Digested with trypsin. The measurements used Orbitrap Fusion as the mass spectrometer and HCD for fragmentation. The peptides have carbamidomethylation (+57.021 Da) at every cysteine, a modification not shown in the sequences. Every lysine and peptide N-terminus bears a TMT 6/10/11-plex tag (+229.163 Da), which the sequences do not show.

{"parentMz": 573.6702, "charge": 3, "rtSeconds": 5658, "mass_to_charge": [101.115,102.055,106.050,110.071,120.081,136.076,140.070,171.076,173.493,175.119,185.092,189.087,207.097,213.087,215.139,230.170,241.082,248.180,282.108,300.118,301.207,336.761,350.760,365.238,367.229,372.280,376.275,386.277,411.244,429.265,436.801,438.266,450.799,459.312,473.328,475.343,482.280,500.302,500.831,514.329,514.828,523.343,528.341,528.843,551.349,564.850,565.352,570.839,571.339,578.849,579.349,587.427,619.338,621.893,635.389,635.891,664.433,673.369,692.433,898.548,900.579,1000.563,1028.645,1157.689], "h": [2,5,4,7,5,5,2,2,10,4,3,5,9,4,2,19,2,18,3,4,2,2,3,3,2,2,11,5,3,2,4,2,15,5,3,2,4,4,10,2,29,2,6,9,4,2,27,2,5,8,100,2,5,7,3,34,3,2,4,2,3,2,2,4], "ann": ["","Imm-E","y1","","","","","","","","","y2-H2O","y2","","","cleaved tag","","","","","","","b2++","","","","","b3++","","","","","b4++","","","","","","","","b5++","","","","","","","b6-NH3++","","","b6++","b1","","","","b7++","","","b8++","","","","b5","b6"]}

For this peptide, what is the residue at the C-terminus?
That is serine (S).

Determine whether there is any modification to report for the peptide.
None to report.

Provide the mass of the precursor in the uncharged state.
1717.989 Da, from (m/z − 1.00728) × 3.

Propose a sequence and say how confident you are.
KLAEQELIETS
Chance of being right: 0.99
Alternative assignments: none in contention

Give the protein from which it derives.
Myosin-7 (MYH7, P79293), residues 1700 to 1710 (other genes whose proteins hold it: 14).

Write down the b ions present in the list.
b1, b2, b3, b4, b5, b6, b7 and b8.